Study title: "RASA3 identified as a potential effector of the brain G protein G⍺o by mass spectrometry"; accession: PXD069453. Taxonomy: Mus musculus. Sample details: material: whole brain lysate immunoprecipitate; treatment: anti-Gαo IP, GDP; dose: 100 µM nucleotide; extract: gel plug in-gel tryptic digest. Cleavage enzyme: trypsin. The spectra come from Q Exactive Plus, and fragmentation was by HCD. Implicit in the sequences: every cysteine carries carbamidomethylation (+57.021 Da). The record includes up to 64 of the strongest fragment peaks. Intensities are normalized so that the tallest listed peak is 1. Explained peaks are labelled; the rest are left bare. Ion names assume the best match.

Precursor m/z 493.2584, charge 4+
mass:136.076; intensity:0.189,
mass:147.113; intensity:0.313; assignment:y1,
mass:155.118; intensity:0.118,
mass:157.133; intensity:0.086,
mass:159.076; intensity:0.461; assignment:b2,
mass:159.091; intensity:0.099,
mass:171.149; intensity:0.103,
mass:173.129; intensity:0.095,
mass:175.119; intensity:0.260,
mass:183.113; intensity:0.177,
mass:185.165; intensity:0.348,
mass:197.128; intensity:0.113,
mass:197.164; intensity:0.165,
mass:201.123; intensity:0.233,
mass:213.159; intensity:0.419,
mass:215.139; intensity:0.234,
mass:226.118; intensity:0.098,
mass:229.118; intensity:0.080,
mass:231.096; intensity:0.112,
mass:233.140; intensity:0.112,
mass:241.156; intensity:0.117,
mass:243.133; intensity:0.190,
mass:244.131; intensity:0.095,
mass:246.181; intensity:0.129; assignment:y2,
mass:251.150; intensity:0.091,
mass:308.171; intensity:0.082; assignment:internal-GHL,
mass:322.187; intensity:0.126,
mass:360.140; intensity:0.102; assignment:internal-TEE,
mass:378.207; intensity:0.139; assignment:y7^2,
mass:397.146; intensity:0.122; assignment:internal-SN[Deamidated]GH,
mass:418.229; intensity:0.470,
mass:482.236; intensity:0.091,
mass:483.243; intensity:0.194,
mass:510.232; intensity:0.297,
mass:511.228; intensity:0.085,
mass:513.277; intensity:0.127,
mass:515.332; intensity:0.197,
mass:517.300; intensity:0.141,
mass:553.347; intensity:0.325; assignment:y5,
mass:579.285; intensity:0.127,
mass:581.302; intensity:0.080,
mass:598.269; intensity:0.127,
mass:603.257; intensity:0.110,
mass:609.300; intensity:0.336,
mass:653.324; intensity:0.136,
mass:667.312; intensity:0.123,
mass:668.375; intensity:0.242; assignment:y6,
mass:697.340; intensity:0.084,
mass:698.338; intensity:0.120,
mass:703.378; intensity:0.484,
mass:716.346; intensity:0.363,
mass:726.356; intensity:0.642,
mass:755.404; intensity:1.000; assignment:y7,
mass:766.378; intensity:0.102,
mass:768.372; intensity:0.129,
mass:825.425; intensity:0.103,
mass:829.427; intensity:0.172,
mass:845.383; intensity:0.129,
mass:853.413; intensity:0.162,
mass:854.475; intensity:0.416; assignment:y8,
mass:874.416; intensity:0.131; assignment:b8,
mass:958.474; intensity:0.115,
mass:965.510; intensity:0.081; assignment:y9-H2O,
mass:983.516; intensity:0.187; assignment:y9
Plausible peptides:
#1 SALDKTEELEVSN[Deamidated]GHLVK: 99%
Calculated monoisotopic mass: 1969.0004 Da
Explained intensity: 30%
Bonds covered: 9 of 17
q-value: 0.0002
Stretches of unproven order: S1-A2, L3-E8, G14-L16